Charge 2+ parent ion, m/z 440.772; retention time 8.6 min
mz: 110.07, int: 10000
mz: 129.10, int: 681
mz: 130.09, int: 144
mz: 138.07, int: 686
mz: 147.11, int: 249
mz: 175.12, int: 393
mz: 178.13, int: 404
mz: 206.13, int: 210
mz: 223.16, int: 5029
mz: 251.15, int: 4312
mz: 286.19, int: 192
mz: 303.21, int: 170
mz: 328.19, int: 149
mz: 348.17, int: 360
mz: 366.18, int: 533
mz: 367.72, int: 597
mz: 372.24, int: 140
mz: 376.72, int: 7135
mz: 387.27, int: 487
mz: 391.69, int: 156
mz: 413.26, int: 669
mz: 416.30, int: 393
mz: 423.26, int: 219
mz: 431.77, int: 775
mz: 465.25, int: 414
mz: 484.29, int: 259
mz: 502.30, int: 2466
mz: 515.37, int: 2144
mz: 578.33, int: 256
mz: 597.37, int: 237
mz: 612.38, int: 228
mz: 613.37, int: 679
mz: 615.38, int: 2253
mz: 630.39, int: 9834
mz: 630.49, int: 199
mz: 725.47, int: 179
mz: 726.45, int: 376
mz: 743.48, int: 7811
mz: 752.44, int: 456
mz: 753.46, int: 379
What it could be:
  HLDVIRK [confident]
Mods: none | Molecular formula: C39H69N13O10 | Theoretical neutral mass: 879.5290 Da | Matched intensity: 74% | Bonds covered: 6 of 6
Peaks accounted for: y1 = 147.11; y2 = 303.21; y3 = 416.30; y4 = 515.37; y5 = 630.39; y6 = 743.48; y6^2 = 372.24; b2 = 251.15; b3 = 366.18; b4 = 465.25; b5 = 578.33; b6^2 = 367.72; y1-H2O = 129.10; y1-NH3 = 130.09; y2-NH3 = 286.19; y5-H2O = 612.38; y5-NH3 = 613.37; y6-H2O = 725.47; y6-NH3 = 726.45; b3-H2O = 348.17; a2 = 223.16; prec-H2O^2 = 431.77; int. LDV = 328.19; int. DVIR = 484.29; immonium H = 110.07

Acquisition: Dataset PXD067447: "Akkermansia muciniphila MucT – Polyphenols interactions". Sample origin: Akkermansia muciniphila ATCC BAA-835. Recorded for this sample: strain: MucT (ATCC BAA-835); material: cells; medium: basal medium; treatment: vehicle control; time: 12 h. Digestion: trypsin. The mass spectrometer used was Orbitrap Exploris 480, with HCD as the fragmentation method.